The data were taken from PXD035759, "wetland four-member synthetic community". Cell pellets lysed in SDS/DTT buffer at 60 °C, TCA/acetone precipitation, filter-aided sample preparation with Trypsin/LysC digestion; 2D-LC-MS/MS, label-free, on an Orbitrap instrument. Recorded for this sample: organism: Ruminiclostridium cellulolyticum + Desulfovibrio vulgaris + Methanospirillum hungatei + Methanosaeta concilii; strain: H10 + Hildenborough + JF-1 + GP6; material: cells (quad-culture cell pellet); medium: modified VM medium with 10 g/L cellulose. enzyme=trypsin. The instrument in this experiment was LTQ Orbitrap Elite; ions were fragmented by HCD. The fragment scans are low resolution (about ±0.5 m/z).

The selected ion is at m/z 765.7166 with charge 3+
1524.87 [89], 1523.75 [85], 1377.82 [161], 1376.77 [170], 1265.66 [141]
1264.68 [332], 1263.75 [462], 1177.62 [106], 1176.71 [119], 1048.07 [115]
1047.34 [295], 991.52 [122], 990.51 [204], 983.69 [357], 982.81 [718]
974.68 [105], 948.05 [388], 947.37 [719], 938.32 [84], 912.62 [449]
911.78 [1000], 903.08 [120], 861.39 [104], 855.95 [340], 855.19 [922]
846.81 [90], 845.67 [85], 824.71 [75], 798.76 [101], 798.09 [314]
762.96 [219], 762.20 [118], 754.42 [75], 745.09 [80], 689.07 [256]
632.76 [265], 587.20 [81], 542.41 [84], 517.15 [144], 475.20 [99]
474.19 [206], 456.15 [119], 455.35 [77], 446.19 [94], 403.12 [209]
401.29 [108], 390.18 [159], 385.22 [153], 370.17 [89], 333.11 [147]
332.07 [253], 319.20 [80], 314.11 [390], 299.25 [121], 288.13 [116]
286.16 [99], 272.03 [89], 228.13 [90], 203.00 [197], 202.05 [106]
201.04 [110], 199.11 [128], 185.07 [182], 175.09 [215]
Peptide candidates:
  N[Deamidated]SEAALNAFISSVEETLKAGDK [0.98]
Modifications: deamidation on N1
Formula: C98H159N25O38
Intensity explained: 66%
Cleavages seen: 14 of 21
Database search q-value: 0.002
From protein: Histone family protein DNA-binding protein (Ccel_2424, B8I5L8)
Position in protein: 20-41
Observed mass: 2294.128 Da
Stretches of unproven order: N1-S2, S12-V13, E15-K18, G20-K22
What each peak is:
911.78,y17(2+)
855.19,y16(2+)
947.37,y18(2+)
982.81,y19(2+)
1263.75,y12
314.11,b3-H2O
1264.68,y12+i
798.09,y15(2+)
1047.34,y20(2+)
632.76,y12(2+)
689.07,y13(2+)
332.07,b3
175.09,a2
403.12,b4
474.19,b5
990.51,y9
203.00,b2
185.07,b2-H2O
1376.77,y13
1377.82,y13+i
390.18,y4
385.22,b4-H2O
991.52,y9+i
1176.71,y11
456.15,b5-H2O
1177.62,y11+i
861.39,y8
446.19,a5
1524.87,y14+i
1523.75,y14
587.20,b6
319.20,y3
754.42,b8-H2O